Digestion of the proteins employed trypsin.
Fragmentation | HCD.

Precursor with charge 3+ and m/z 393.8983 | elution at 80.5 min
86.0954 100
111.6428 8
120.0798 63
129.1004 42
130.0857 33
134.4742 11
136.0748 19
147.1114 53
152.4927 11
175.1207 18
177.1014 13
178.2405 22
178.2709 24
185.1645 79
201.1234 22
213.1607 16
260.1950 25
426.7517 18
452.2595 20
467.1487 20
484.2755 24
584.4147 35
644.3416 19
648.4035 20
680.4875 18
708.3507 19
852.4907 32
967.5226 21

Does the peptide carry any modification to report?
Yes, the peptide is modified: oxidation on M6.

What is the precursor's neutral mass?
1178.673 Da, obtained as 3 × (m/z − 1.00728).

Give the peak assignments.
147.11 [y1 +K] | 260.20 [y2 +L] | 648.40 [y5 +M[Oxidation]KL] | 852.49 [y7 +GF] | 426.75 [y7(2+)] | 967.52 [y8 +D] | 484.28 [y8(2+)] | 213.16 [b2 +IV] | 129.10 [y1-H2O] | 130.09 [y1-NH3] | 185.16 [a2] | 86.10 [imm(L/I)] | 120.08 [imm(F)]

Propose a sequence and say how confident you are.
IVDGFM[Oxidation]KLLK
P(correct): 0.99